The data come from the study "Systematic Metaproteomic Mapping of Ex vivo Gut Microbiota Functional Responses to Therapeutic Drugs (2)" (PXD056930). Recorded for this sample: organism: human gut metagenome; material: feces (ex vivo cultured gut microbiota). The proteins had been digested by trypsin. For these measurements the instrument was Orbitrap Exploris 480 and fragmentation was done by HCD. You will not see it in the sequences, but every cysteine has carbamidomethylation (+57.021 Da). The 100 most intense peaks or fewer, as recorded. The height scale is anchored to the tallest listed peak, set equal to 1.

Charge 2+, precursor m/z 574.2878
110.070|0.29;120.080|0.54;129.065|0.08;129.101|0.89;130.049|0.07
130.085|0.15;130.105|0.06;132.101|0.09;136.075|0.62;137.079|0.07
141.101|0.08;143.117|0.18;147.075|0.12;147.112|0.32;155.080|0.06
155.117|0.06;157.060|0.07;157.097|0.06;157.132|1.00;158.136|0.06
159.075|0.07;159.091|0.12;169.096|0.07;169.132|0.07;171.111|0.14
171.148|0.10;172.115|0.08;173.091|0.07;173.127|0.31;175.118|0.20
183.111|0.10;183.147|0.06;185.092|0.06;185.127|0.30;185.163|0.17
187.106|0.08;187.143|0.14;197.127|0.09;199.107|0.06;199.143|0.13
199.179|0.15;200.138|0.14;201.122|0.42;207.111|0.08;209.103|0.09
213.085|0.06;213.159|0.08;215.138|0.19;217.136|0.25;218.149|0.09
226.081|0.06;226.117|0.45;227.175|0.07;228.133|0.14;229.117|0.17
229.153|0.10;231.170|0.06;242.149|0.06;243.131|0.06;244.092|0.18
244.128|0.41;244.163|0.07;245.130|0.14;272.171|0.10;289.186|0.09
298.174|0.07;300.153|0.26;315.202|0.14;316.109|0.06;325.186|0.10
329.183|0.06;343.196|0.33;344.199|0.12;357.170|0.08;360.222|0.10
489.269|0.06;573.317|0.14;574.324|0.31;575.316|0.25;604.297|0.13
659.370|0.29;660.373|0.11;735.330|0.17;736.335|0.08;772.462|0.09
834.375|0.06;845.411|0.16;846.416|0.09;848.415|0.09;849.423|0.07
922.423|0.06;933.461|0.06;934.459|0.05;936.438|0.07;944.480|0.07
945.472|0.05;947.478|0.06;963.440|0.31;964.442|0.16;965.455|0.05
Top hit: AIDLMDEAAAK, confident
Chemical formula: C48H82N12O18S; Mass error: +1.7 ppm; Intensity explained: 35%; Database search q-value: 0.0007; Observed mass: 1146.561 Da; Residues whose order the peaks leave open: A1-I2
Peaks accounted for: 157.132 a2, 129.101 y1-H2O, 201.122 y2-NH3, 343.196 y4-NH3, 147.112 y1, 963.440 y9, 185.127 b2, 300.153 b3, 735.330 y7, 964.442 y9 isotope, 130.085 y1-NH3, 200.138 y2-H2O, 604.297 y6, 344.199 y4-NH3 isotope, 360.222 y4, 848.415 y8, 289.186 y3, 218.149 y2, 736.335 y7 isotope, 849.423 y8 isotope, 489.269 y5, 158.136 a2 isotope, 130.105 y1-H2O isotope